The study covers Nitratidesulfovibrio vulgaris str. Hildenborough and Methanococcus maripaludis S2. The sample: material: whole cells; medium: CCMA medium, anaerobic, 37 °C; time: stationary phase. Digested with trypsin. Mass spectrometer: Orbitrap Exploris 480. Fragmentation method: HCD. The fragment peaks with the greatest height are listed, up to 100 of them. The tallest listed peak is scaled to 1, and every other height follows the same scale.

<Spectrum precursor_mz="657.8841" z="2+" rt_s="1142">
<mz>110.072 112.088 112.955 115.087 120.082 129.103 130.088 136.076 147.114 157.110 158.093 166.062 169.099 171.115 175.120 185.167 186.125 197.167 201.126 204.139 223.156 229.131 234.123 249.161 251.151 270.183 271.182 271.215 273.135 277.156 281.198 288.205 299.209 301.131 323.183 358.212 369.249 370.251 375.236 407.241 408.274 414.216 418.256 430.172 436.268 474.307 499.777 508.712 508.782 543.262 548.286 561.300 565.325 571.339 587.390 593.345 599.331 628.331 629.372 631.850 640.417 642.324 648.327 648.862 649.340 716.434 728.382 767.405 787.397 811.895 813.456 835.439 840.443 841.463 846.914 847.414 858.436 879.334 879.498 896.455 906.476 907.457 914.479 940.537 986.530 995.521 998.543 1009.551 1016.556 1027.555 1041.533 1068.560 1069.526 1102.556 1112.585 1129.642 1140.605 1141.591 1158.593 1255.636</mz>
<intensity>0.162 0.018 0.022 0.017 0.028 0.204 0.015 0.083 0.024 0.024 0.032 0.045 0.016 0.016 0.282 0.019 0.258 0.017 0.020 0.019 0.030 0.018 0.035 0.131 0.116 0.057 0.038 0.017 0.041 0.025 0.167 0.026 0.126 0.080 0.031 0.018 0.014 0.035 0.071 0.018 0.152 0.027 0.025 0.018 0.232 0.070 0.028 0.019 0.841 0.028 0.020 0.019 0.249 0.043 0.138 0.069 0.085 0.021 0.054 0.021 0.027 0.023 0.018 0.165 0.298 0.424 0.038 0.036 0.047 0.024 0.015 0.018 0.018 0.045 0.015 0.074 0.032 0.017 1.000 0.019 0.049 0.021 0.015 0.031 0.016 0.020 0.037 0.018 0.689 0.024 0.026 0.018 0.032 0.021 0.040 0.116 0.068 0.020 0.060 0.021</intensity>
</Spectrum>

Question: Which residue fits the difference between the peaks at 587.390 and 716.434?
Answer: A difference of 129.044 is observed; it matches glutamate (E), residue mass 129.043.

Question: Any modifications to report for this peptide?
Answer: No, nothing to report.

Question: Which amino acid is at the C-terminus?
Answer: Residue: arginine (R).

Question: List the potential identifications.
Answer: GKIHYEIVSIR - almost certain

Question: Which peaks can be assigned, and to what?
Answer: 175.120 (y1+) | 288.205 (y2+) | 375.236 (y3+) | 474.307 (y4+) | 587.390 (y5+) | 716.434 (y6+) | 879.498 (y7+) | 1016.556 (y8+) | 508.782 (y8++) | 1129.642 (y9+) | 565.325 (y9++) | 629.372 (y10++) | 186.125 (b2+) | 299.209 (b3+) | 436.268 (b4+) | 599.331 (b5+) | 728.382 (b6+) | 841.463 (b7+) | 940.537 (b8+) | 1027.555 (b9+) | 157.110 (y1-H2O+) | 158.093 (y1-NH3+) | 358.212 (y3-NH3+) | 998.543 (y8-H2O+) | 499.777 (y8-H2O++) | 169.099 (b2-NH3+) | 281.198 (b3-H2O+) | 418.256 (b4-H2O+) | 1009.551 (b9-H2O+) | 271.215 (a3+) | 408.274 (a4+) | 571.339 (a5+) | 201.126 (int SI) | 223.156 (int IH-CO) | 251.151 (int IH) | 273.135 (int HY-CO) | 301.131 (int HY) | 414.216 (int IHY) | 430.172 (int HYE) | 543.262 (int IHYE) | 110.072 (Imm-H) | 112.088 (Imm-R-NH3) | 136.076 (Imm-Y)

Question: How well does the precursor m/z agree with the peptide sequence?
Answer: We calculate m/z 657.8801, so the error is +6.1 ppm.

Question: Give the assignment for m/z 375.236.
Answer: Peak at m/z 375.236, assigned y3+: the last 3 residues (SIR), charge 1+.

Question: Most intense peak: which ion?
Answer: m/z 879.498 corresponds to y7+, i.e. the last 7 residues (YEIVSIR), charge 1+.

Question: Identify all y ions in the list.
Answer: y1, y2, y3, y4, y5, y6, y7, y8, y9 and y10.